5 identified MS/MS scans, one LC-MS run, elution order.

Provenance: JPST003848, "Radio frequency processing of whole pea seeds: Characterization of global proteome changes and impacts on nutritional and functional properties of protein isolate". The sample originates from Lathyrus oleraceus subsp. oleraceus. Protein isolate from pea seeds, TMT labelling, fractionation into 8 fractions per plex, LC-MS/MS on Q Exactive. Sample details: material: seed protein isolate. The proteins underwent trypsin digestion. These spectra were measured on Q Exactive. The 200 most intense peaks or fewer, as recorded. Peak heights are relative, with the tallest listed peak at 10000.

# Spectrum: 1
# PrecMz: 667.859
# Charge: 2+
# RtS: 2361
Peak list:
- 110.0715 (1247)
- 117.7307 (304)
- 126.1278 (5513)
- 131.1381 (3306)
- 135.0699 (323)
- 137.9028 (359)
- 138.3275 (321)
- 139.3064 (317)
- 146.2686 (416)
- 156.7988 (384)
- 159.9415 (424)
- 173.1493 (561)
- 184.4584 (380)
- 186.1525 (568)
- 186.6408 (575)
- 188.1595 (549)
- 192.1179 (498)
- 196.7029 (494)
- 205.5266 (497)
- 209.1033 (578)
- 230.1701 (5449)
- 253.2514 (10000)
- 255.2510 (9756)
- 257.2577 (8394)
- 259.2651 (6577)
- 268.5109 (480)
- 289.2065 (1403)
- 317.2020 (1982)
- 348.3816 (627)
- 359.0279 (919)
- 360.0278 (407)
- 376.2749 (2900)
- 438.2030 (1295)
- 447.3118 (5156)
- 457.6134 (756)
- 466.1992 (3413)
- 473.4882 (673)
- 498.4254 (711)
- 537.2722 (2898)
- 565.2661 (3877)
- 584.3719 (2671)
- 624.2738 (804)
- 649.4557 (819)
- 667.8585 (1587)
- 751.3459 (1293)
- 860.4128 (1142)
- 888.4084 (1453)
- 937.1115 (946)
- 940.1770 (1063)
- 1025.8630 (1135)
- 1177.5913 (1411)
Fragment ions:
376.2749: y1
447.3118: y2
584.3719: y3
317.2020: b1
466.1992: b2
565.2661: b3
751.3459: b4
888.4084: b5
289.2065: a1
438.2030: a2
537.2722: a3
860.4128: a5
667.8585: precursor++
110.0715: imm. H
230.1701: whole tag
126.1278: tag reporter
131.1381: tag reporter
Leading candidate: [+229.1629]-SC[+45.9877]VWHAK[+229.1629] (confidence 90%)
Taxon: Pisum sativum; Neutral mass: 1333.703 Da

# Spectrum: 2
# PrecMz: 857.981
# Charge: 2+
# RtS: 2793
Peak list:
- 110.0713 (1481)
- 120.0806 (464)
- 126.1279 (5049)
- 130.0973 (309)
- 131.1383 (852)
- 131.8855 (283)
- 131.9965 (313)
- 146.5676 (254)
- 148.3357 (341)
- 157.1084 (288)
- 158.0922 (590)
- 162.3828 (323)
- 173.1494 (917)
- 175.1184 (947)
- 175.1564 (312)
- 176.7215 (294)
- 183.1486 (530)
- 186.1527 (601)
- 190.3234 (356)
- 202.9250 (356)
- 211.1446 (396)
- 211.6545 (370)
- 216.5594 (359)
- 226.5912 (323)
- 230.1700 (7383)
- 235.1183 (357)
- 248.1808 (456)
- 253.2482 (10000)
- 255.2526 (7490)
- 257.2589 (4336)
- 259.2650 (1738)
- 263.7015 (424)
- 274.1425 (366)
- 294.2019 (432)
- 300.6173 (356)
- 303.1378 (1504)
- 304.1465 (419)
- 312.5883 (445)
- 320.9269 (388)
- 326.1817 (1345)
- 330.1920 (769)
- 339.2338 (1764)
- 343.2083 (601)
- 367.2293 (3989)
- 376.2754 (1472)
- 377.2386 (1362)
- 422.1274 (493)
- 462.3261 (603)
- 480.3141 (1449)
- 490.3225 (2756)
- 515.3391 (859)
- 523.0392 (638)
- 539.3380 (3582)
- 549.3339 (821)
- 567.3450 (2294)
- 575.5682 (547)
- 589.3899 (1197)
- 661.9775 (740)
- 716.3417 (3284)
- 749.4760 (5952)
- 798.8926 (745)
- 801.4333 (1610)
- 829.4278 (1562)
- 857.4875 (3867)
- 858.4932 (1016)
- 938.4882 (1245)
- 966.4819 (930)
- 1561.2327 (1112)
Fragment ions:
376.2754: y1
539.3380: y2
749.4760: y4
367.2293: b1
480.3141: b2
567.3450: b3
716.3417: b4
829.4278: b5
966.4819: b6
549.3339: b3-H2O
339.2338: a1
801.4333: a5
938.4882: a6
110.0713: imm. H
230.1700: whole tag
126.1279: tag reporter
131.1383: tag reporter
Leading candidate: [+229.1629]-HLSC[+45.9877]LHPIYK[+229.1629] (confidence 90%)
Neutral mass: 1713.947 Da

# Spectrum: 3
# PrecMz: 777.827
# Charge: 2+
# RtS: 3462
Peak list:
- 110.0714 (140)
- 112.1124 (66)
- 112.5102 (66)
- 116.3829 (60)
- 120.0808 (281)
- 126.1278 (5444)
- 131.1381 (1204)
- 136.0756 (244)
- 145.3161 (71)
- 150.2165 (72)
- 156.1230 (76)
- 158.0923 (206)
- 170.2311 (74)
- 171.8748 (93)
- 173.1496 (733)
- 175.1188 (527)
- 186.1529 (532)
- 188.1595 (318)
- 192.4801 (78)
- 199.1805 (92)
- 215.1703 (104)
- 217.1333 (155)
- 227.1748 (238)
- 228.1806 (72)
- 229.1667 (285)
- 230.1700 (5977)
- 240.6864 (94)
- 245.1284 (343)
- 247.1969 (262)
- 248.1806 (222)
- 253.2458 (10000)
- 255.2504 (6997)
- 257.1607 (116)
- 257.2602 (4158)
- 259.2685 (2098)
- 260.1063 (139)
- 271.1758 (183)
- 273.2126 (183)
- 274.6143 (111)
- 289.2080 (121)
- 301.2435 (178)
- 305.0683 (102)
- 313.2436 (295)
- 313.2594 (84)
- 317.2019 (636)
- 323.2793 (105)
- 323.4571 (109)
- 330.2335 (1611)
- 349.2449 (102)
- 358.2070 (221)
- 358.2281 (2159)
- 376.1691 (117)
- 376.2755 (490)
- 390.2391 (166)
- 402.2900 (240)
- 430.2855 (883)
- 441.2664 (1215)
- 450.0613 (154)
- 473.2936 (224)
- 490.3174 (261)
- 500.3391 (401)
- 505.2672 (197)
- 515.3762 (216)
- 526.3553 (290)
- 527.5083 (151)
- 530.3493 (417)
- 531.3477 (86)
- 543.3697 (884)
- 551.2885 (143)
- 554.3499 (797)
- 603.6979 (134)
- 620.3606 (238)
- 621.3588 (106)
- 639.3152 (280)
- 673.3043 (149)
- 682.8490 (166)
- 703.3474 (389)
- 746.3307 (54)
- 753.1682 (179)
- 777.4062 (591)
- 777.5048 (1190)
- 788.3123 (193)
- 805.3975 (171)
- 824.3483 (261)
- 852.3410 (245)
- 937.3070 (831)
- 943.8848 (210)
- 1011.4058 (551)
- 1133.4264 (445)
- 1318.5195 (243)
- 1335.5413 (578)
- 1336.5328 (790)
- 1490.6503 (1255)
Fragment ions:
376.2755: y1
490.3174: y2
639.3152: y3
788.3123: y4
937.3070: y5
358.2281: b1
505.2672: b2
473.2936: y2-NH3
1133.4264: y7-CH4SO
441.2664: b2-CH4SO
554.3499: b3-CH4SO
703.3474: b4-CH4SO
852.3410: b5-CH4SO
330.2335: a1
230.1700: whole tag
126.1278: tag reporter
131.1381: tag reporter
Leading candidate: [+229.1629]-QM[+15.9949]IC[+45.9877]C[+45.9877]C[+45.9877]NK[+229.1629] (confidence 90%)
Neutral mass: 1553.639 Da

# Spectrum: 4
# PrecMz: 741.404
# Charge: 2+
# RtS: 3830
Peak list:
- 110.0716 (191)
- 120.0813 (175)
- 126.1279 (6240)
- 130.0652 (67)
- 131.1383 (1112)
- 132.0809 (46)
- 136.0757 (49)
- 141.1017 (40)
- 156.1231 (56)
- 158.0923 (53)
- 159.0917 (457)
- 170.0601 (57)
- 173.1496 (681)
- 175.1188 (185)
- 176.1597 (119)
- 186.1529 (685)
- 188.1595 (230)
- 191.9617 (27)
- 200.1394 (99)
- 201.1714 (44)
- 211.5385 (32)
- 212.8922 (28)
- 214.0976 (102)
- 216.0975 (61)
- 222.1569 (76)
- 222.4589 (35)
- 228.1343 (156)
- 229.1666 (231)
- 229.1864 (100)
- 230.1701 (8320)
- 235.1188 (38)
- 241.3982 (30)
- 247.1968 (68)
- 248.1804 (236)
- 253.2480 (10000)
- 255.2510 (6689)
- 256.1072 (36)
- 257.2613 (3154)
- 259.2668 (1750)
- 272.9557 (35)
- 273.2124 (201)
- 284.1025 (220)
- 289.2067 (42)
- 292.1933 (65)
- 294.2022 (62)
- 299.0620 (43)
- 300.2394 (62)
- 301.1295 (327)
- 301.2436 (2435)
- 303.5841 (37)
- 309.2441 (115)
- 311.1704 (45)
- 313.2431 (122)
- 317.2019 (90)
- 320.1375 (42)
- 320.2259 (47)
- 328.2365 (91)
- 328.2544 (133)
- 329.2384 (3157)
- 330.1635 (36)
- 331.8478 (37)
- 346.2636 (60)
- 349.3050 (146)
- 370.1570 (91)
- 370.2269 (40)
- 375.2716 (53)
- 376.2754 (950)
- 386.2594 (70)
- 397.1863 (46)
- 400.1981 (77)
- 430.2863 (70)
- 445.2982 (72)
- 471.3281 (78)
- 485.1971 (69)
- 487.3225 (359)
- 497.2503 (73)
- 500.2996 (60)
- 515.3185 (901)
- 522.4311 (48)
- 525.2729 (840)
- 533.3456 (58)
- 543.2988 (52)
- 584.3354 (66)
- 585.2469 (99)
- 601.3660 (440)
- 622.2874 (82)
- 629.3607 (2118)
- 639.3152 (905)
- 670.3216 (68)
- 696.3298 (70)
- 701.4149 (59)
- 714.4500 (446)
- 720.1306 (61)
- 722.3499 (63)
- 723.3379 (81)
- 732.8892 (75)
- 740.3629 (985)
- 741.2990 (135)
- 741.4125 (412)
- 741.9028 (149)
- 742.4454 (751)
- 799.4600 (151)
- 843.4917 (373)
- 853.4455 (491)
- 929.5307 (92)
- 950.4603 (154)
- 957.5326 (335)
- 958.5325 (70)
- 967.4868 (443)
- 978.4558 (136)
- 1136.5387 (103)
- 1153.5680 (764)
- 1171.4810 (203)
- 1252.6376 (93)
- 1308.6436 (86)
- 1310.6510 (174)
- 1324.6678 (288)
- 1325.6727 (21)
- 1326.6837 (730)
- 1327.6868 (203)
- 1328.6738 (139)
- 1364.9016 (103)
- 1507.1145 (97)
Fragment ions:
376.2754: y1
525.2729: y2
639.3152: y3
853.4455: y5
967.4868: y6
1153.5680: y7
329.2384: b1
515.3185: b2
629.3607: b3
843.4917: b5
957.5326: b6
622.2874: y3-NH3
722.3499: y4-H2O
723.3379: y4-NH3
950.4603: y6-NH3
1136.5387: y7-NH3
301.2436: a1
487.3225: a2
601.3660: a3
732.8892: precursor-NH3++
159.0917: imm. W
230.1701: whole tag
126.1279: tag reporter
131.1383: tag reporter
958.5325: b6 13C
Leading candidate: [+229.1629]-VWNLTNC[+45.9877]K[+229.1629] (confidence 90%)
Taxon: Pisum sativum; Neutral mass: 1480.793 Da

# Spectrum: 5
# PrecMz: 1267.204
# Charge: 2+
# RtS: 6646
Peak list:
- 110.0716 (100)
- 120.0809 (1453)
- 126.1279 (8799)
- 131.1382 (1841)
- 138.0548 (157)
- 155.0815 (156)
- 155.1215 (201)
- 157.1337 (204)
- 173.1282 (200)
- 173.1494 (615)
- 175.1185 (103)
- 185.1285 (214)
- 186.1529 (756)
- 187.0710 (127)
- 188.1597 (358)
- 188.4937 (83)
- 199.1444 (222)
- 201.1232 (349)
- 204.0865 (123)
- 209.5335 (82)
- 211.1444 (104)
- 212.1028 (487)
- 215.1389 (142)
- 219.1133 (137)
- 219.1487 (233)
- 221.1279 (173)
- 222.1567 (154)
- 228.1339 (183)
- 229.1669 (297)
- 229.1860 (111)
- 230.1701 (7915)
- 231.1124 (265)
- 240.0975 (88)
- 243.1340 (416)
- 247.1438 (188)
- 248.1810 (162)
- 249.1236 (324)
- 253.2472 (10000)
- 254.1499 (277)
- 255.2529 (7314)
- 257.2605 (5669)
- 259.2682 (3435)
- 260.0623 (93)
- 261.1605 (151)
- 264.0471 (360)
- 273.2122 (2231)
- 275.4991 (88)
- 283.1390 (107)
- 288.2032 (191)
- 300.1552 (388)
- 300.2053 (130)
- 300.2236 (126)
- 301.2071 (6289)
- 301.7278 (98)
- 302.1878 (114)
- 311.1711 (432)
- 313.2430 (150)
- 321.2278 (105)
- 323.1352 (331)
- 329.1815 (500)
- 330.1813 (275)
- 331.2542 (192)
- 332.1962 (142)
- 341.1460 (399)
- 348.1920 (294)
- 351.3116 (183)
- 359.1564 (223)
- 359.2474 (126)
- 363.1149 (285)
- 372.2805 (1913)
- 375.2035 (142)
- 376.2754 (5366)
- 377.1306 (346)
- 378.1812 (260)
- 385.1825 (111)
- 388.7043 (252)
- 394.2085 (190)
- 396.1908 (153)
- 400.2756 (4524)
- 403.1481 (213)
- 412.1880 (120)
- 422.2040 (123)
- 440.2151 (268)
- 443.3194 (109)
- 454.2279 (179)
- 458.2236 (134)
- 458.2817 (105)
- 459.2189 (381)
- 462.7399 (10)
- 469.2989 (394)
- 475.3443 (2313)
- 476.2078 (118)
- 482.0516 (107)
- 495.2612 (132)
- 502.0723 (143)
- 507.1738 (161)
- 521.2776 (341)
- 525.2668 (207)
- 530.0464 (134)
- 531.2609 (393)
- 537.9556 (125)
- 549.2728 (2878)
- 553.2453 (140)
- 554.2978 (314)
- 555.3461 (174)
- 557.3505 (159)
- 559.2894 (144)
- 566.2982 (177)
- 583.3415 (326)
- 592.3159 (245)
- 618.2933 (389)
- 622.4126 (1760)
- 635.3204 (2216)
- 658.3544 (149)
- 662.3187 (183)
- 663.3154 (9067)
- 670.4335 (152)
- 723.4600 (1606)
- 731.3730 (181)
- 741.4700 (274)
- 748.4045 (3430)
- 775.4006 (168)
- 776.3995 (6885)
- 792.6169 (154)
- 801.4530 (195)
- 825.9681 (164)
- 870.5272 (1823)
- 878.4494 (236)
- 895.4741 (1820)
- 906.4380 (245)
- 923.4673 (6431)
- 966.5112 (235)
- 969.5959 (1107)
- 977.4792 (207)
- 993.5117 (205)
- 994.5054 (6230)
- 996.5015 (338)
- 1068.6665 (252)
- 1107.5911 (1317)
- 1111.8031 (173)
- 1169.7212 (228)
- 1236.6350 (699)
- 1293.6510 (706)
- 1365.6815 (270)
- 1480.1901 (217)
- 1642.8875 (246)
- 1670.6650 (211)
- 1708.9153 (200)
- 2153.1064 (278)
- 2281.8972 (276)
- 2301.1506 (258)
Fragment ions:
376.2754: y1
475.3443: y2
622.4126: y3
723.4600: y4
870.5272: y5
969.5959: y6
1068.6665: y7
1169.7212: y8
301.2071: b1
400.2756: b2
549.2728: b3
663.3154: b4
776.3995: b5
923.4673: b6
994.5054: b7
1107.5911: b8
1236.6350: b9
1293.6510: b10
359.2474: y1-NH3
531.2609: b3-H2O
906.4380: b6-NH3
977.4792: b7-NH3
273.2122: a1
372.2805: a2
521.2776: a3
635.3204: a4
748.4045: a5
895.4741: a6
966.5112: a7
157.1337: internal AL-CO
173.1282: internal TV-CO
185.1285: internal AL
187.0710: internal EG
199.1444: internal VV
201.1232: internal TV
215.1389: internal LE-CO
219.1133: internal FA
219.1487: internal VF-CO
221.1279: internal FT-CO
228.1339: internal NL
231.1124: internal FT-H2O
243.1340: internal LE
247.1438: internal VF
249.1236: internal FT
261.1605: internal LF
264.0471: internal C[+45.9877]N
300.1552: internal LEG
329.1815: internal GATV
330.1813: internal VFT-H2O
332.1962: internal LFA
348.1920: internal VFT
359.1564: internal EGAT
363.1149: internal VC[+45.9877]N
375.2035: internal NLF
377.1306: internal C[+45.9877]NL
378.1812: internal FTF-H2O
396.1908: internal FTF
495.2612: internal VFTF
120.0809: imm. F
230.1701: whole tag
126.1279: tag reporter
131.1382: tag reporter
Leading candidate: [+229.1629]-AVC[+45.9877]NLFALEGATVVFTFVK[+229.1629] (confidence 90%)
Taxon: Pisum sativum; Neutral mass: 2532.393 Da